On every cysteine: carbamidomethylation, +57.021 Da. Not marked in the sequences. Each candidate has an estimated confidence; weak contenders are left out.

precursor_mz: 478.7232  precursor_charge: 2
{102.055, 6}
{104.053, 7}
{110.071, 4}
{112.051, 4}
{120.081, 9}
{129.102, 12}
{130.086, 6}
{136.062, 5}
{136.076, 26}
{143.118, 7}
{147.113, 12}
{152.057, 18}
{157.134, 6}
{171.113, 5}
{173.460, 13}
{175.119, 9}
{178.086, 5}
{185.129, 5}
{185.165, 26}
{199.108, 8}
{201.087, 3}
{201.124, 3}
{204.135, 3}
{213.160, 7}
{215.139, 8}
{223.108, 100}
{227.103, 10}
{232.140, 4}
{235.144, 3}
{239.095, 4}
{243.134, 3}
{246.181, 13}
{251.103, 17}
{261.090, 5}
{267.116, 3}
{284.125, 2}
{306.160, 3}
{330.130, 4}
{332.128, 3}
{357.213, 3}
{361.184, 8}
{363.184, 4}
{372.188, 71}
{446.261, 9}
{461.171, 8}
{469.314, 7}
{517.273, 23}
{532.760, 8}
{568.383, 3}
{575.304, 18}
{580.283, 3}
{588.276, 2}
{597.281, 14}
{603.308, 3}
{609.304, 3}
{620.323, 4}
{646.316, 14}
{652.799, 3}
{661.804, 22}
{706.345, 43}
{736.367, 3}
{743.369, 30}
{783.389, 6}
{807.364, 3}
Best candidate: SYMEAEVK
Certainty: firm
Alternative assignments: -
Modified residues: none; Molecular formula: C41H65N9O15S; Monoisotopic mass: 955.4321 Da; Share of listed intensity explained: 41%; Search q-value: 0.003; Neutral mass: 955.432 Da; Order not shown by the fragments: S1-Y2, A5-E6
Assigned peaks: 102.055 -> immonium E; 104.053 -> immonium M; 129.102 -> y(1)-H2O; 130.086 -> y(1)-NH3; 136.076 -> immonium Y; 147.113 -> y(1); 223.108 -> a(2); 246.181 -> y(2); 251.103 -> b(2); 330.130 -> int. EAE; 332.128 -> int. MEA; 357.213 -> y(3)-H2O; 446.261 -> y(4); 461.171 -> int. MEAE; 575.304 -> y(5); 706.345 -> y(6)

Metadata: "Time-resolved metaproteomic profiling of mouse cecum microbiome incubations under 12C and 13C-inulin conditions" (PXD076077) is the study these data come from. Proteins were proteolysed with trypsin. Acquired on Orbitrap Fusion with HCD.